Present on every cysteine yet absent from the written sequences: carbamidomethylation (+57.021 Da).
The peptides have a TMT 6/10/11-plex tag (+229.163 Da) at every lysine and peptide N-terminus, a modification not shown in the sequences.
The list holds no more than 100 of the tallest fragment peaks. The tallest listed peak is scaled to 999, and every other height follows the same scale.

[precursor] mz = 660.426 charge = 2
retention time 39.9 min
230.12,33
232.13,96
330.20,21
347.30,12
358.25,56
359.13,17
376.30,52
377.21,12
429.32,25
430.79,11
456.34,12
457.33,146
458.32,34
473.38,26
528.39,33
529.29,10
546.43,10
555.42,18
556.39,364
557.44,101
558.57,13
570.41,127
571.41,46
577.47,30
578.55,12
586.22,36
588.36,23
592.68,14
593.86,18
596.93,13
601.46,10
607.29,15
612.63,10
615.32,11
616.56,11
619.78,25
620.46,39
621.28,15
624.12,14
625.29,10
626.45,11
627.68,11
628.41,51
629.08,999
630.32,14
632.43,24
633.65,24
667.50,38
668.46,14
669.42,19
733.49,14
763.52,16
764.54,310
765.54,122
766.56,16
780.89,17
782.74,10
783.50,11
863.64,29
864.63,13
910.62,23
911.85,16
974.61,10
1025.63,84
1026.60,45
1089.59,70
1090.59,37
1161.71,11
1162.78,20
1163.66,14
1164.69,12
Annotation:
ion	m/z
y1	376.30
y2	473.38
y3	570.41
y4	667.50
y5	764.54
y6	863.64
b2	457.33
b3	556.39
a1	330.20
a2	429.32
a3	528.39
y1 M+1	377.21
b2 M+1	458.32
b3 M+1	557.44
y3 M+1	571.41
y4 M+1	668.46
y5 M+1	765.54
y6 M+1	864.63
Peptide: QVVPPPPK
Certainty: firm, 99%
Lower-ranked matches: none found
Modified residues: only the fixed ones
Elemental formula: C57[13C]8H108N12[15N]2O14
Monoisotopic mass: 1318.8379 Da
Share of listed intensity explained: 41%
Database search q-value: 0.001
Protein match: THUMP domain-containing protein (PECAL_2P16200, A0A8J2SKA3)
Stretches of unproven order: Q1-V2

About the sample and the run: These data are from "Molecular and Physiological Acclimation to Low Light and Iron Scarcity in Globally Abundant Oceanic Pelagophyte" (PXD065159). Organism(s): Pelagomonas calceolata. Experimental condition: strain: CCMP1756; material: cells; medium: Aquil synthetic seawater; mixed conditions: iron replete, deplete and resupply at high and low light, day and night, plus pooled reference; fraction: 3. enzyme=trypsin. Instrument and fragmentation method: LTQ Orbitrap Velos, CID. Fragments were measured at unit resolution, so match them within 0.5 m/z.